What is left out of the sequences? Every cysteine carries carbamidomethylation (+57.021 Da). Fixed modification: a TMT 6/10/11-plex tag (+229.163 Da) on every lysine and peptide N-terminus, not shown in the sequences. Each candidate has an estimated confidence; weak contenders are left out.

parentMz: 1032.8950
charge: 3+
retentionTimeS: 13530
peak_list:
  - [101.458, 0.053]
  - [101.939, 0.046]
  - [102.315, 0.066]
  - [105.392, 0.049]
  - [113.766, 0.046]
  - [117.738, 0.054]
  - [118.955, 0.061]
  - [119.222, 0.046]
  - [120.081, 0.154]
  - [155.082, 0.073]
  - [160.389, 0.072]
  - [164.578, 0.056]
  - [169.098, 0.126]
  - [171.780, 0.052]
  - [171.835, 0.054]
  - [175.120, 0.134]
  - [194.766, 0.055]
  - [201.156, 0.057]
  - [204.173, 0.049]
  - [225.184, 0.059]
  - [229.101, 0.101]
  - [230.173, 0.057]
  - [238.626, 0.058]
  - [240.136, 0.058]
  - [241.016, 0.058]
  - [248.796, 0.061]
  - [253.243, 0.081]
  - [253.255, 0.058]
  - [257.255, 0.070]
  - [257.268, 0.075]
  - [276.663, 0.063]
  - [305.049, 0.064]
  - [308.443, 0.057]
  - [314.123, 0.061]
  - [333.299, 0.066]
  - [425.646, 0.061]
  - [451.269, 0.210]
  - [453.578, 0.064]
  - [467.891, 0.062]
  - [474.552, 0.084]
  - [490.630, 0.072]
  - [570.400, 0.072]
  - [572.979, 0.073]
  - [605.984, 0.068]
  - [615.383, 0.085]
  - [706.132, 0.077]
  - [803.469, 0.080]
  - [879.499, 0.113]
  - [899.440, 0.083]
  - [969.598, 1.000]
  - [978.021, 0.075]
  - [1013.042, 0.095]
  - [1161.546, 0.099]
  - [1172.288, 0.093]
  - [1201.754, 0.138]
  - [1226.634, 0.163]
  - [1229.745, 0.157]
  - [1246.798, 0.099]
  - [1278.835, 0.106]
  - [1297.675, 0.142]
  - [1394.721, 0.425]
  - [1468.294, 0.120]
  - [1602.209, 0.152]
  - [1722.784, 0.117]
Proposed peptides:
  REILLDIFPMSGTPAAFEILSDYIR (confidence 0.90)
PTMs: only the fixed ones
Calculated monoisotopic mass: 3095.6568 Da
Error: +2.0 ppm
Share of listed intensity explained: 43%
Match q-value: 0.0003
Neutral mass: 3095.663 Da
Explained peaks: Imm-F 120.081, y1 175.120, cleaved tag 230.173, int. PAA 240.136, y3 451.269, b8++ 615.383, y7 879.499, b6 969.598, a8 1201.754, y10 1226.634, b8 1229.745, y11 1297.675, y12 1394.721

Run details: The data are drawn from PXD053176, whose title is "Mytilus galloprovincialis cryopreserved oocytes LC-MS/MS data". Sample source (organism): Mytilus galloprovincialis. Recorded for this sample: material: oocytes; multiplexed conditions: seawater control, DMSO 1.5 M, ethylene glycol 1.5 M, each cryoprotectant with flash freezing or monitored slow freezing; fraction: 8. Digestion enzyme: trypsin. Measured on LTQ Orbitrap Elite.